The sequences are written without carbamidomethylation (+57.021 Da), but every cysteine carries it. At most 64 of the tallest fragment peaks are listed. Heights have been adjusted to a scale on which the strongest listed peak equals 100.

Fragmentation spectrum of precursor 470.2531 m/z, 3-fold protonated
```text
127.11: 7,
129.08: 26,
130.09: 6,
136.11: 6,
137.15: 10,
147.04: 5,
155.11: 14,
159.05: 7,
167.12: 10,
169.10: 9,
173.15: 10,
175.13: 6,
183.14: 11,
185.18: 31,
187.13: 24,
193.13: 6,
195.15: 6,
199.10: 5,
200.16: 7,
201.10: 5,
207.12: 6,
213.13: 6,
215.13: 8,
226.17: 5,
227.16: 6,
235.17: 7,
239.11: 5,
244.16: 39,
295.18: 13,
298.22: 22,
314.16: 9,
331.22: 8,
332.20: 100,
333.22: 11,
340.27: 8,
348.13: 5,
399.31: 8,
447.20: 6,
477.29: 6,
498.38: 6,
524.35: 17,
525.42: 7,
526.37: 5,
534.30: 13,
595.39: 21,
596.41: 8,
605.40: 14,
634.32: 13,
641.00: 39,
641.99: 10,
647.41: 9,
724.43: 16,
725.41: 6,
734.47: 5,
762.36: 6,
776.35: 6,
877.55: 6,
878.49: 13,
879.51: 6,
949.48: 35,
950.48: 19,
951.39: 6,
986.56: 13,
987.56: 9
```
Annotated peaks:
| m/z | ion |
|---|---|
| 129.08 | b2 |
| 185.18 | y1 |
| 200.16 | b3 |
| 239.11 | b4-H2O |
| 314.16 | y2-H2O |
| 332.20 | y2 |
| 447.20 | y3 |
| 534.30 | y4 |
| 605.40 | y10^2 |
| 641.00 | y11^2 |
| 647.41 | y5 |
| 762.36 | b8 |
| 776.35 | y6 |
| 986.56 | y8 |
| 987.56 | y8 M+1 |
Candidate: GAAGR(+10.01)PLELSDFR(+10.01)
How sure: 0.99
Mods: a heavy SILAC label on R5 and a heavy SILAC label on R13
Formula: C48[13C]12H97N11[15N]8O19
Monoisotopic mass: 1407.7373 Da
Precursor error: +0.1 ppm
From protein: Lamina-associated polypeptide 2, isoforms beta/gamma (TMPO, P42167)
Protein positions: 369-381
Taxon: Homo sapiens

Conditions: The sample derives from Homo sapiens. Spectrometer: Orbitrap Fusion. MS2 resolution: low (0.5 m/z tolerance).